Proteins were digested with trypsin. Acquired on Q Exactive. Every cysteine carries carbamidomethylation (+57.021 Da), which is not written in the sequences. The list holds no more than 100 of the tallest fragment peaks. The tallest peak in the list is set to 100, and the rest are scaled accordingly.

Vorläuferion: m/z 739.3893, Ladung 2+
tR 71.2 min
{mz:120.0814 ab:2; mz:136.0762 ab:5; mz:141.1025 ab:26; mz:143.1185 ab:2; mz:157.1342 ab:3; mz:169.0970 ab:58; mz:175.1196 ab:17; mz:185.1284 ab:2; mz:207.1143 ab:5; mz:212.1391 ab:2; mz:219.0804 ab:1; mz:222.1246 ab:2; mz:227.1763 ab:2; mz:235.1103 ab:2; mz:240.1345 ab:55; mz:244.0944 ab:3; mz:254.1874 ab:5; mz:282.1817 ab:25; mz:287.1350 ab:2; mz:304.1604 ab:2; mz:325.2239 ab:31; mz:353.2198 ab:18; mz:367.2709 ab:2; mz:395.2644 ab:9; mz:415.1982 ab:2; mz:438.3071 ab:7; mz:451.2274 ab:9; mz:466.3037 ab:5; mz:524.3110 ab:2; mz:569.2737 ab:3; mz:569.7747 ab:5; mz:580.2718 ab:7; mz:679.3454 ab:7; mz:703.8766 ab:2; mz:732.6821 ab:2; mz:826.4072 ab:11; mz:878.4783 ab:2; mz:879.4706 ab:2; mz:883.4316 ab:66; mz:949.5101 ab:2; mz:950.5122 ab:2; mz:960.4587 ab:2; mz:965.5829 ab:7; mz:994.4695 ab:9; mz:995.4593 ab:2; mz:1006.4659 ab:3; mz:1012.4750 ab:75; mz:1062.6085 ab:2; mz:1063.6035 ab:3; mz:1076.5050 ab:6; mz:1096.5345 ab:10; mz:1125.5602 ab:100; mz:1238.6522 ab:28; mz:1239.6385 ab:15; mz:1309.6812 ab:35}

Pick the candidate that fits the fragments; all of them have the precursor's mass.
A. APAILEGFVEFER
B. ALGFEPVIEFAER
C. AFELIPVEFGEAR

A, i.e. APAILEGFVEFER. b and y ions with a match: 16 for A, 4 for B and 2 for C.

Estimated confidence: 99%
Ions assigned:
| m/z | ion |
|---|---|
| 175.12 | y(1) |
| 304.16 | y(2) |
| 451.23 | y(3) |
| 580.27 | y(4) |
| 679.35 | y(5) |
| 826.41 | y(6) |
| 883.43 | y(7) |
| 1012.48 | y(8) |
| 1125.56 | y(9) |
| 1238.65 | y(10) |
| 1309.68 | y(11) |
| 703.88 | y(12) 2+ |
| 169.10 | b(2) |
| 240.13 | b(3) |
| 353.22 | b(4) |
| 466.30 | b(5) |
| 287.14 | y(2)-NH3 |
| 994.47 | y(8)-H2O |
| 995.46 | y(8)-NH3 |
| 222.12 | b(3)-H2O |
| 141.10 | a(2) |
| 212.14 | a(3) |
| 325.22 | a(4) |
| 438.31 | a(5) |
| 157.13 | int AI-CO |
| 185.13 | int AI |
| 227.18 | int IL |
| 282.18 | int PAI |
| 395.26 | int PAIL |
| 524.31 | int PAILE |
| 120.08 | immonium F |